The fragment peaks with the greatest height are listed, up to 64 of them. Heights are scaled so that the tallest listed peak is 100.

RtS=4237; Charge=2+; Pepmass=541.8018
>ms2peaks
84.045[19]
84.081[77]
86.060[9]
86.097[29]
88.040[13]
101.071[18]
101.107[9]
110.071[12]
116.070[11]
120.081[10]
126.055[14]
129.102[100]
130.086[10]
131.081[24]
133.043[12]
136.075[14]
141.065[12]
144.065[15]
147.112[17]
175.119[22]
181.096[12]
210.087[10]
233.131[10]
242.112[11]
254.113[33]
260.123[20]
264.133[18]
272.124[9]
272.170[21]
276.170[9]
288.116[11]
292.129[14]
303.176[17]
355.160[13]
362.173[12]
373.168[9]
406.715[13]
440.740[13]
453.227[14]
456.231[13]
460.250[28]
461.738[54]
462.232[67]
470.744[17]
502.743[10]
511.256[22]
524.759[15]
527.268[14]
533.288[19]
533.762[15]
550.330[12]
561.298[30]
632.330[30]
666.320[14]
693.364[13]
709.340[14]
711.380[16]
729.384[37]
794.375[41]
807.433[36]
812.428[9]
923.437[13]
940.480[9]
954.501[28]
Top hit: KFAADFK[Carbamidomethyl]AK, probability 40%
Identified fragments:
147.112 y(1)
550.330 y(4)
807.433 y(7)
954.501 y(8)
276.170 b(2)
129.102 y(1)-H2O
130.086 y(1)-NH3
101.107 a(1)
533.288 parent-NH3++
84.081 imm. K-NH3
88.040 imm. D
120.081 imm. F

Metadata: Sample details: organism: Synechococcus; treatment: cyanophage infection. Digestion of the proteins employed trypsin. Run on Q Exactive, fragmented with HCD.